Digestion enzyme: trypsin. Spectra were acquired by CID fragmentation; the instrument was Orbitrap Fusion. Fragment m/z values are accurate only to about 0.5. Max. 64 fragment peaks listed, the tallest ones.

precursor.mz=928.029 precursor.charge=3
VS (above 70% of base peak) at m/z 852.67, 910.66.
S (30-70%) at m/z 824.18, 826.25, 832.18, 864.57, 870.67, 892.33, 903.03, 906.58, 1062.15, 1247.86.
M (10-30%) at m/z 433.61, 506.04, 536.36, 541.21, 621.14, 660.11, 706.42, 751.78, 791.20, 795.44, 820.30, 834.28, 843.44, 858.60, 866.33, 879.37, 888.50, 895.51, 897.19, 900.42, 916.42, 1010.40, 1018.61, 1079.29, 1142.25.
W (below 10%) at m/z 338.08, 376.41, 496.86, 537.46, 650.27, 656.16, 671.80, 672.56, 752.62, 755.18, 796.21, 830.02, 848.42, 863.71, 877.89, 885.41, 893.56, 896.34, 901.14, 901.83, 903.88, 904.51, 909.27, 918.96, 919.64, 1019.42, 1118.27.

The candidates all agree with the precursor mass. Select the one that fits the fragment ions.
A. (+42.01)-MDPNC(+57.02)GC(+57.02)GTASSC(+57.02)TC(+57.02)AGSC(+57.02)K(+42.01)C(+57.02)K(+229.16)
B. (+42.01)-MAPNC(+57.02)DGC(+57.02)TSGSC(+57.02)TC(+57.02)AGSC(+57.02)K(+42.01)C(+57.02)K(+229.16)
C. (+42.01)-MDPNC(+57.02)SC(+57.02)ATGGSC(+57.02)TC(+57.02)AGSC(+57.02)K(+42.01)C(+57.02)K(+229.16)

Option C. Count the b and y ions that match: 16 for A, 13 for B and 21 for C.

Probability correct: 0.99
Annotated peaks: {"y1": 376.41, "y2": 536.36, "y2 M+1": 537.46, "y7 2+": 541.21, "b5": 660.11, "y9 2+": 671.80, "y3": 706.42, "y10 2+": 751.78, "y11 2+": 795.44, "y12 2+": 824.18, "y20 3+": 832.18, "y4-H2O": 848.42, "y13 2+": 852.67, "y4": 866.33, "y21 3+": 870.67, "b16-H2O 2+": 877.89, "y14 2+": 903.03, "b17-H2O 2+": 906.58, "y6": 1010.40, "y16 2+": 1018.61, "y17 2+": 1062.15, "b9": 1079.29, "b10-H2O": 1118.27, "y18 2+": 1142.25, "y20 2+": 1247.86}